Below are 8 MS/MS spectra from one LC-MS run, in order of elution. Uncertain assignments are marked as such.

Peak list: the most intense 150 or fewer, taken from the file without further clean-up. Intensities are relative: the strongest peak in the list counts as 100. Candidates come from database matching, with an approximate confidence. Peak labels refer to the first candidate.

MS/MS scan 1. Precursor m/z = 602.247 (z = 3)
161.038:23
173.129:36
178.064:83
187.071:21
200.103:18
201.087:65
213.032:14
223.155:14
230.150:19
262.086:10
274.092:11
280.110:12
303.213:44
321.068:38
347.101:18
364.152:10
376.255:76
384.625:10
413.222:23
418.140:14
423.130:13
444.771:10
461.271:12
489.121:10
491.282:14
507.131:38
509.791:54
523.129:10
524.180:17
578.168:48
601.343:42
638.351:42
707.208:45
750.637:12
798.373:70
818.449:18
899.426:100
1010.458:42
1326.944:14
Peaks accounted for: 376.26 is y3+ +TKK, 491.28 is y4+ +D, 638.35 is y5+ +F, 798.37 is y6+ +C[Carbamidomethyl], 899.43 is y7+ +T, 321.07 is b2+ +C[Carbamidomethyl]C[Carbamidomethyl], 507.13 is b4+ +GE, 578.17 is b5+ +A, 707.21 is b6+ +E, 1010.46 is y8-NH3+, 489.12 is b4-H2O+, 187.07 is int(GE), 200.10 is int(AQ), 201.09 is int(EA), 230.15 is int(TK), 262.09 is int(TC[Carbamidomethyl]), 347.10 is int(C[Carbamidomethyl]GE), 364.15 is int(FDT), 418.14 is int(C[Carbamidomethyl]GEA), 423.13 is int(C[Carbamidomethyl]FD), 524.18 is int(TC[Carbamidomethyl]FD)
Possible sequences:
1) C[Carbamidomethyl]C[Carbamidomethyl]GEAEAQTC[Carbamidomethyl]FDTKK, probability 99%
Calculated monoisotopic mass: 1803.7226 Da
Intensity explained: 62%
Backbone bonds with an ion: 9 of 14
Measured neutral mass: 1803.719 Da
Residues the ladder does not order: G3-E4, A7-Q8, T13-K15

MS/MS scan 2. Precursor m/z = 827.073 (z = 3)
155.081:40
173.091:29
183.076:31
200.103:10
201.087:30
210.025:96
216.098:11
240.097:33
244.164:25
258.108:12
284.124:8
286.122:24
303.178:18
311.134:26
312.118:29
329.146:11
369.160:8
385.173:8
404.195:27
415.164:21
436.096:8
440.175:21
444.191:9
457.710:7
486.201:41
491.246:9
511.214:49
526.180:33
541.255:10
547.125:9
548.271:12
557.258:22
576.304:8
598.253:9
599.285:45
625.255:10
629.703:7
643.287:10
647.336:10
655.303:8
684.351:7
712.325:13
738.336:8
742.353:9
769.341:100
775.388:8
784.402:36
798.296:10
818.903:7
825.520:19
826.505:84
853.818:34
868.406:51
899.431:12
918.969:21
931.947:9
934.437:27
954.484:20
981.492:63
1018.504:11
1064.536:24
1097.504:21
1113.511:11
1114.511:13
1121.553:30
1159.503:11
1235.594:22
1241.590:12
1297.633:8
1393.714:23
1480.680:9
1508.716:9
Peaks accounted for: 244.16 is y2+ +PK, 404.20 is y3+ +C[Carbamidomethyl], 541.26 is y4+ +H, 655.30 is y5+ +N, 712.33 is y6+ +G, 769.34 is y7+ +G, 385.17 is y7++, 868.41 is y8+ +V, 981.49 is y9+ +L, 491.25 is y9++, 599.29 is b6+, 1113.51 is b11+, 931.95 is y17-NH3++, 1097.50 is y20-NH3++, 1480.68 is b14-NH3+, 286.12 is int(PGM), 329.15 is int(QAQ[Deamidated]), 415.16 is int(PGME), 444.19 is int(PMSQ), 486.20 is int(PGMEA), 1114.51 is b11+ 13C
Possible sequences:
1) IPGMEAPMSQAQ[Deamidated]VRLVGGNHC[Carbamidomethyl]PK picked at isotope +1, probability 55%
2) IPGMEAPMSQAQVRLVGGNHC[Carbamidomethyl]PK picked at isotope +2, probability 25%
3) IPGMEAPMSQ[Deamidated]AQVRLVGGNHC[Carbamidomethyl]PK picked at isotope +1, probability 10%
The 1 Da shift has two readings: isotope or deamidation.
Organism: Salmo salar
Measured neutral mass: 2478.197 Da (M+1 peak)

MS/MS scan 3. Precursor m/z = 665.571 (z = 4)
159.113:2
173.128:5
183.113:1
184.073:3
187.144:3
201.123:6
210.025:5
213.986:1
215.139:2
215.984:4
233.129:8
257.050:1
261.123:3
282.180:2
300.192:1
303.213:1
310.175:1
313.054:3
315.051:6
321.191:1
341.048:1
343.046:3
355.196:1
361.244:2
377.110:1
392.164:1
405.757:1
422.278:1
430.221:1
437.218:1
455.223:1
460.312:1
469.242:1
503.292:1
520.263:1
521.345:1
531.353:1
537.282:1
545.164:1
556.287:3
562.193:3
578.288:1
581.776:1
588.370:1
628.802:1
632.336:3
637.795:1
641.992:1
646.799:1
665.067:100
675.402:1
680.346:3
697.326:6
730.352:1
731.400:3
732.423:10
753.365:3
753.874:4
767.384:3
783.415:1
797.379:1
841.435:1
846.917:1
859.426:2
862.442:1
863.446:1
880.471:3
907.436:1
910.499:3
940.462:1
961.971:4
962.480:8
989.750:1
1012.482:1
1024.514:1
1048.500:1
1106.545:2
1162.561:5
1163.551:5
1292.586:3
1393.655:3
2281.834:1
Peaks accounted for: 361.24 is y3+ +TIK, 460.31 is y4+ +V, 531.35 is y5+ +A, 588.37 is y6+ +G, 675.40 is y7+ +S, 732.42 is y8+ +G, 841.44 is y17++, 377.11 is b3+ +C[Carbamidomethyl]DT, 562.19 is b5+ +NA, 537.28 is y12-NH3++, 545.16 is b5-NH3+
Possible sequences:
1) C[Carbamidomethyl]DTNALGMNIHNQVDGSVGSGAVTIK picked at isotope +1, probability 85%
Calculated monoisotopic mass: 2657.2537 Da
Intensity explained: 8%
Backbone bonds with an ion: 9 of 25
Organism: Salmo salar
Measured neutral mass: 2658.255 Da (M+1 peak)
Residues the ladder does not order: C1-T3, N4-A5, L6-N9, I10-V18, T24-K26

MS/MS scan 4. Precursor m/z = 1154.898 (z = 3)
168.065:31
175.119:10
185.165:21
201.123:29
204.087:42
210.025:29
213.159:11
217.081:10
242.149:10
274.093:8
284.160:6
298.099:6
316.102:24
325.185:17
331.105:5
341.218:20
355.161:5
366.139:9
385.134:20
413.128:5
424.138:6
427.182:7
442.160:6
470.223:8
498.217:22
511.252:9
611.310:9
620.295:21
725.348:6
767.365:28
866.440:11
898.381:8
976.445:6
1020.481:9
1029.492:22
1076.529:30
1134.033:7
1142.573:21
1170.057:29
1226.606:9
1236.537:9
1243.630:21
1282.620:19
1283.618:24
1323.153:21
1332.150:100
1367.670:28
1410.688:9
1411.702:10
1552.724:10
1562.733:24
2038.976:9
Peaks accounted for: no assignments
Possible sequences: unassigned
Measured neutral mass: 3461.672 Da

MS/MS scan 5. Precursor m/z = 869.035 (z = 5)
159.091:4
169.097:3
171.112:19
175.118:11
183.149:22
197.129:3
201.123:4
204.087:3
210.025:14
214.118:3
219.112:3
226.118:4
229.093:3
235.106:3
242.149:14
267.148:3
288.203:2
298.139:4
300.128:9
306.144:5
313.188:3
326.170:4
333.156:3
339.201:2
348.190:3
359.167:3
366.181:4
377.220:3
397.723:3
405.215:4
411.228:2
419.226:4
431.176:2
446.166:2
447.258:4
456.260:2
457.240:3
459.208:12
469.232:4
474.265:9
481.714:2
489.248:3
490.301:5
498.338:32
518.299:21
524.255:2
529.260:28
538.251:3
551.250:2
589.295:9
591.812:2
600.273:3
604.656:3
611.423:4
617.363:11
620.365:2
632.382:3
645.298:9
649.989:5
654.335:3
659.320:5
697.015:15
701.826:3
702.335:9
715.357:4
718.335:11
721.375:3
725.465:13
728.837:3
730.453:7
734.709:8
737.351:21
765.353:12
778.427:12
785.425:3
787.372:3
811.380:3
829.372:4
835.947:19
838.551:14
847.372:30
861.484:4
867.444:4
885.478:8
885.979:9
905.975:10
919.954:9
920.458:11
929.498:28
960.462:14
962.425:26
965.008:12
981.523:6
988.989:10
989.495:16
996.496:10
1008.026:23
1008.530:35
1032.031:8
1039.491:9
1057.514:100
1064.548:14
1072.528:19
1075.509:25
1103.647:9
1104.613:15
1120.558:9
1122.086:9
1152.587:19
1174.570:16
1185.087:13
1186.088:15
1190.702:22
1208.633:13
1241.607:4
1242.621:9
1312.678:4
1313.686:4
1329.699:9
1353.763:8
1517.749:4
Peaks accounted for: 175.12 is y1+ +R, 288.20 is y2+ +L, 498.34 is y4+ +PI, 611.42 is y5+ +I, 725.47 is y6+ +N, 838.55 is y7+ +I, 1190.70 is y10+ +SHQ, 1353.76 is y11+ +Y, 778.43 is y13++ +TT, 835.95 is y14++ +D, 885.48 is y15++ +V, 1008.03 is y18++ +SAS, 645.30 is b6+, 962.43 is b9+ +TTD, 481.71 is b9++, 1075.51 is b10+ +I, 538.25 is b10++, 1174.57 is b11+ +V, 701.83 is b13++ +NN, 737.35 is b14++ +A, 1242.62 is y23-H2O++, 1517.75 is y28-H2O++, 829.37 is b8-H2O+, 728.84 is b14-NH3++, 300.13 is int(NNA), 333.16 is int(NAF), 366.18 is int(AFF), 885.98 is y15++ 13C, 1008.53 is y18++ 13C
Possible sequences:
1) ATTAHYTTDIVNNAFFAMEGGISASVDTTYSHQINIPILR picked at isotope +1, probability 85%
Calculated monoisotopic mass: 4339.1219 Da
Intensity explained: 30%
Backbone bonds with an ion: 18 of 39
Measured neutral mass: 4340.139 Da (M+1 peak)
Residues the ladder does not order: A1-Y6, T7-D9, F15-I22, S23-S25, S31-Q33, P37-I38

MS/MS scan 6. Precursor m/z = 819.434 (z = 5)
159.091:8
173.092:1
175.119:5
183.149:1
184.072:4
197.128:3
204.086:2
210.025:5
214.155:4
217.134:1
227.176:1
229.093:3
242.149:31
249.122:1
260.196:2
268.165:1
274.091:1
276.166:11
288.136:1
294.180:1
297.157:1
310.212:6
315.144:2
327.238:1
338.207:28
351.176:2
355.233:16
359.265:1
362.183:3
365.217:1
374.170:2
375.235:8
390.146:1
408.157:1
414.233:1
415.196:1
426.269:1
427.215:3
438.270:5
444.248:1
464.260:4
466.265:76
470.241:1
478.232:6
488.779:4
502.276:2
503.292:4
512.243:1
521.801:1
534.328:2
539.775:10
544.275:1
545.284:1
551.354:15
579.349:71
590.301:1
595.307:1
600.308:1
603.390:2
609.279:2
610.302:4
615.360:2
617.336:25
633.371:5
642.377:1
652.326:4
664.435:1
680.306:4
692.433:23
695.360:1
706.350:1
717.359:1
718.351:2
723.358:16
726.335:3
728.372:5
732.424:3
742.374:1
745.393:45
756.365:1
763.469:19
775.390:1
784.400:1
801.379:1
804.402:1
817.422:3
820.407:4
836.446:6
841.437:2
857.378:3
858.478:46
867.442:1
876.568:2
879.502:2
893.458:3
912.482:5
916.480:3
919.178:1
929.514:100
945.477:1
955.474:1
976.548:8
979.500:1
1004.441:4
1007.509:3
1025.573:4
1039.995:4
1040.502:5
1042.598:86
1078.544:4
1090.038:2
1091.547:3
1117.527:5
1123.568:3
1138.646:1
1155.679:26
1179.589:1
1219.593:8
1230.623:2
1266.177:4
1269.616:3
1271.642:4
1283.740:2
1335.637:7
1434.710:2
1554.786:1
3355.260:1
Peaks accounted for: 260.20 is y2+ +LK, 359.27 is y3+ +V, 603.39 is y5+ +MI, 732.42 is y6+ +E, 879.50 is y7+ +F, 976.55 is y8+ +P, 488.78 is y8++, 979.50 is y17++, 229.09 is b2+ +NN, 617.34 is b5+ +FLK, 867.44 is b15++, 600.31 is b5-NH3+, 801.38 is b7-H2O+, 652.33 is b11-NH3++, 159.09 is imm. W
Possible sequences:
1) NNFLKDSITTWQITAISLSKTHGIC[Carbamidomethyl]VADPFEMIVLK picked at isotope +2, probability 60%
Measured neutral mass: 4092.134 Da (M+2 peak)

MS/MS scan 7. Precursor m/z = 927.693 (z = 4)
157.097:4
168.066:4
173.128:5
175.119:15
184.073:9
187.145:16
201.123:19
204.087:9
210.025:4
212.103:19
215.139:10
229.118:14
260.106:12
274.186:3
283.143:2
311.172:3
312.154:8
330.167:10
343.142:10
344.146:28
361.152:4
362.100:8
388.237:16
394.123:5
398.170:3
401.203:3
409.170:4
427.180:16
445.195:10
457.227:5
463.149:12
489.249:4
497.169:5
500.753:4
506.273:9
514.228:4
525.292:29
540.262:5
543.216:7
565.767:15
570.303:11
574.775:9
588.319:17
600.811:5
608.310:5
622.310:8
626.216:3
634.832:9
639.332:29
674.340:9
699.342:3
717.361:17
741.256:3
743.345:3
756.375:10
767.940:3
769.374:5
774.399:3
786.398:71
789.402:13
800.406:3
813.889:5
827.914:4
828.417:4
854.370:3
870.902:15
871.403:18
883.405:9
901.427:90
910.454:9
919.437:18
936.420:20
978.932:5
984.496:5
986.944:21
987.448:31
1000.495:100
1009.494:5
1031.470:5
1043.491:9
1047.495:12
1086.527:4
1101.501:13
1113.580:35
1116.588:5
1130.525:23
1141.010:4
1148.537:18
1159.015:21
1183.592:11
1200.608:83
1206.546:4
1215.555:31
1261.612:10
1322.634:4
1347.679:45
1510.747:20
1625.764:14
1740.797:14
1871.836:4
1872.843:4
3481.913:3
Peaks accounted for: 175.12 is y1+ +R, 274.19 is y2+ +V, 388.24 is y3+ +N, 525.29 is y4+ +H, 639.33 is y5+ +N, 786.40 is y6+ +F, 901.43 is y7+ +D, 1000.50 is y8+ +V, 500.75 is y8++, 1113.58 is y9+ +I, 1200.61 is y10+ +S, 600.81 is y10++, 1347.68 is y11+ +F, 674.34 is y11++, 1510.75 is y12+ +Y, 1625.76 is y13+ +D, 1740.80 is y14+ +D, 870.90 is y14++, 489.25 is b4+, 588.32 is b5+ +V, 717.36 is b6+ +E, 919.44 is b8+ +AM, 1047.50 is b9+ +Q, 1148.54 is b10+ +T, 574.78 is b10++, 1261.61 is b11+ +I, 622.31 is y5-NH3+, 769.37 is y6-NH3+, 883.41 is y7-H2O+, 1183.59 is y10-NH3+, 570.30 is b5-H2O+, 699.34 is b6-H2O+, 1130.53 is b10-H2O+, 565.77 is b10-H2O++, 173.13 is int(TV-CO), 187.15 is int(TI-CO), 201.12 is int(TV), 215.14 is int(TI), 229.12 is int(VE), 260.11 is int(MQ), 312.15 is int(TVE-H2O), 330.17 is int(TVE), 343.14 is int(MQT-H2O), 344.15 is int(LDD), 361.15 is int(MQT), 394.12 is int(DDY), 398.17 is int(YFS), 401.20 is int(TVEA), 445.20 is int(DDLT), 457.23 is int(ILDD), 871.40 is y14++ 13C
Possible sequences:
1) MKQTVEAMQTILDDLTM[Oxidation]DDYFSIVDFNHNVR picked at isotope +2, probability 99%
Calculated monoisotopic mass: 3704.7161 Da
Intensity explained: 71%
Backbone bonds with an ion: 21 of 30
Measured neutral mass: 3706.743 Da (M+2 peak)
Residues the ladder does not order: M1-T4, A7-M8, L12-M17

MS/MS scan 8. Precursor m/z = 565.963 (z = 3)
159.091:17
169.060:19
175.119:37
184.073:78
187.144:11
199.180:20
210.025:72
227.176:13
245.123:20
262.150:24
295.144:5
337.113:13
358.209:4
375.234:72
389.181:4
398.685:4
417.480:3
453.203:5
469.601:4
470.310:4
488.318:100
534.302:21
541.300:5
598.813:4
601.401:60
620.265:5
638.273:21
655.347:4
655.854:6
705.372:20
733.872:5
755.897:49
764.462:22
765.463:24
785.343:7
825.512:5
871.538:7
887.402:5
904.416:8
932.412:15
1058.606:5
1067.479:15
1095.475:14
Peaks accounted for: 175.12 is y1+ +R, 262.15 is y2+ +S, 375.23 is y3+ +I, 488.32 is y4+ +I, 601.40 is y5+ +L, 764.46 is y6+ +Y, 1058.61 is y8+ +FF, 705.37 is y11++ +TLD[Cation:Na], 755.90 is y12++ +T, 638.27 is b6+, 785.34 is b7+ +F, 932.41 is b8+ +F, 1095.48 is b9+ +Y, 245.12 is y2-NH3+, 358.21 is y3-NH3+, 470.31 is y4-H2O+, 169.06 is b2-NH3+, 620.27 is b6-H2O+, 904.42 is a8+, 1067.48 is a9+, 199.18 is int(LI-CO), 227.18 is int(LI), 295.14 is int(FF)
Possible sequences:
1) GQTTLDFFYLIISR with a sodium ion in place of a proton (+21.982 Da); the site is not settled, probability 90%
Organism: Salmo salar
Measured neutral mass: 1694.867 Da

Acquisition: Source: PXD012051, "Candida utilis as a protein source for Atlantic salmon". Sample origin: Salmo salar. Sample details: material: blood plasma. Enzyme: trypsin. For these measurements the instrument was Q Exactive.